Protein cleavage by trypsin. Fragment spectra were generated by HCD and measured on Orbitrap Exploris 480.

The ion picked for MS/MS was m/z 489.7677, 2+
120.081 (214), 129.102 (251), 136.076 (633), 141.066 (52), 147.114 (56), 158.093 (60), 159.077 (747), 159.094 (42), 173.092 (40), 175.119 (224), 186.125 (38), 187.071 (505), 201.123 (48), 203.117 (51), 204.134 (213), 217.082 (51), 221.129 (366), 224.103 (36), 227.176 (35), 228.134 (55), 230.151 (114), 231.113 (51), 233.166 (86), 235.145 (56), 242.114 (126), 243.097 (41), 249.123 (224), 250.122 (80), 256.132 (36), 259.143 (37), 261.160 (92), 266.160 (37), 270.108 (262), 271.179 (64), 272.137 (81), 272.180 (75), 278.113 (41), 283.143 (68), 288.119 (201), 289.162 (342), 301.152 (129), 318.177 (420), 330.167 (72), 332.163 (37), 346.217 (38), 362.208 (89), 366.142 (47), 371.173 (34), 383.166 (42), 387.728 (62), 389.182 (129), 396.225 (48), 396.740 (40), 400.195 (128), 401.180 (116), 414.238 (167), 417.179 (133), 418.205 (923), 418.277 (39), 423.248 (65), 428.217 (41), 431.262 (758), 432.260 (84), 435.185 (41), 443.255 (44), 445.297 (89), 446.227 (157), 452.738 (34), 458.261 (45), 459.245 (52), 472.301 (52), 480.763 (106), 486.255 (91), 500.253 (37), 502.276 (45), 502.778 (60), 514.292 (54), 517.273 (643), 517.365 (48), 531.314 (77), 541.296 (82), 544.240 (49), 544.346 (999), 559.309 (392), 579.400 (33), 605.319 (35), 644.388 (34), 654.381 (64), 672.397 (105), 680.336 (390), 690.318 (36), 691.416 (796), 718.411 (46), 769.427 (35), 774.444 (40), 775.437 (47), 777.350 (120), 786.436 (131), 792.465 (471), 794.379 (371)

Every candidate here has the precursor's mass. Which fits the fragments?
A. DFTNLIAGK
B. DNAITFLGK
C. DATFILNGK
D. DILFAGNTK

Answer C: DATFILNGK.

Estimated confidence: very high
Assigned peaks: 120.081: imm F; 129.102: y1-18; 147.114: y1; 159.077: a2; 173.092: int. AT; 186.125: y2-18; 187.071: b2; 204.134: y2; 221.129: int. TF-28; 227.176: int. IL; 228.134: int. LN; 231.113: int. TF-18; 233.166: int. FI-28; 249.123: int. TF; 261.160: int. FI; 270.108: b3-18; 288.119: b3; 301.152: y3-17; 318.177: y3; 362.208: int. TFI; 387.728: y7-18^2+; 396.740: y7^2+; 414.238: y4-17; 417.179: b4-18; 423.248: y8-18^2+; 431.262: y4; 432.260: y8^2+; 435.185: b4; 480.763: prec-18^2+; 544.346: y5; 691.416: y6; 774.444: y7-18; 775.437: y7-17; 792.465: y7